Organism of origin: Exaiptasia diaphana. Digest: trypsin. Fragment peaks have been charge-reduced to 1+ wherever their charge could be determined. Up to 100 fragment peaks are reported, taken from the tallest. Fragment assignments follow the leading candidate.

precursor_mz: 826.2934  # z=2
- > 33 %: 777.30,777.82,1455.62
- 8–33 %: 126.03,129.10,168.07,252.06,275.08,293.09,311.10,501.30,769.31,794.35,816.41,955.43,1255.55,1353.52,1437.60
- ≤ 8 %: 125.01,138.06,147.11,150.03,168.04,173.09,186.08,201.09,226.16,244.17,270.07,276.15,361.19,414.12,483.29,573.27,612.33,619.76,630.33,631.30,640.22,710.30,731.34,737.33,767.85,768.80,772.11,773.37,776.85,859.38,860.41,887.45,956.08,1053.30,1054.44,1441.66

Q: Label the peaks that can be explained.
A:
- y1 +K, 147.11
- y2 +E, 276.15
- y4 +PK, 501.30
- y7 +GEE, 816.41
- y8 +A, 887.45
- y9 +S[Phospho], 1054.44
- b2 +AE, 201.09
- y1-H2O, 129.10
- y4-H2O, 483.29
- y5-H2O, 612.33
- y11-H3PO4^2, 619.76
- y12-H3PO4, 1353.52
- b10-H3PO4, 1053.30
- a2, 173.09
- prec-H3PO4^2, 777.30

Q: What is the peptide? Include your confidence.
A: AEDS[Phospho]DS[Phospho]AGEEPKEK
Probability correct: 99%
Alternative assignments: n/a

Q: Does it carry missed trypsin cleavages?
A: Missed cleavages: 1; C-terminal to K12.